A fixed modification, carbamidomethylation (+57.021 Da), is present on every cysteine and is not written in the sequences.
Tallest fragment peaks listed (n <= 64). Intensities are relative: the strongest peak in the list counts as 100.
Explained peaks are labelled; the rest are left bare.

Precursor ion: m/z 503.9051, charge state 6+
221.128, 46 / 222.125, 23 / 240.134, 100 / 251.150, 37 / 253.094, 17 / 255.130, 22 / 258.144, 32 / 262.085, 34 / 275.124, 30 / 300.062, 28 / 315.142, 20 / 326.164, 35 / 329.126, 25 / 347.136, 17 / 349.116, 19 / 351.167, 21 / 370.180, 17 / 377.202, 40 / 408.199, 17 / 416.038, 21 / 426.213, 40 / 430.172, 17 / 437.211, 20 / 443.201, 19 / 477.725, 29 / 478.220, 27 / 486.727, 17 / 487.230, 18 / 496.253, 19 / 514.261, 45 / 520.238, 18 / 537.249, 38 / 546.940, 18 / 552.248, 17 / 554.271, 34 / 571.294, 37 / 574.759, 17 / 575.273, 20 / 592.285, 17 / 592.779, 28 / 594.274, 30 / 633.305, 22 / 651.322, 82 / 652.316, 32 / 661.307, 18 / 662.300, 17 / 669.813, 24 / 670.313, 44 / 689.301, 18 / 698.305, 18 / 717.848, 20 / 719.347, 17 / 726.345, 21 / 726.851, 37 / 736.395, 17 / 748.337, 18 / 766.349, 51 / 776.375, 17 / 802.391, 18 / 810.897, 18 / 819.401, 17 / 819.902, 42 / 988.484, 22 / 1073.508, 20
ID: unidentified
Neutral mass: 3017.387 Da

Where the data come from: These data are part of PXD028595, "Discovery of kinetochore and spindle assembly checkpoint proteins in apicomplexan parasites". In terms of species, the sample is from Plasmodium berghei anka. Experimental condition: strain: ANKA; extract: immunoprecipitation (on-bead digest). Measured on Q Exactive HF.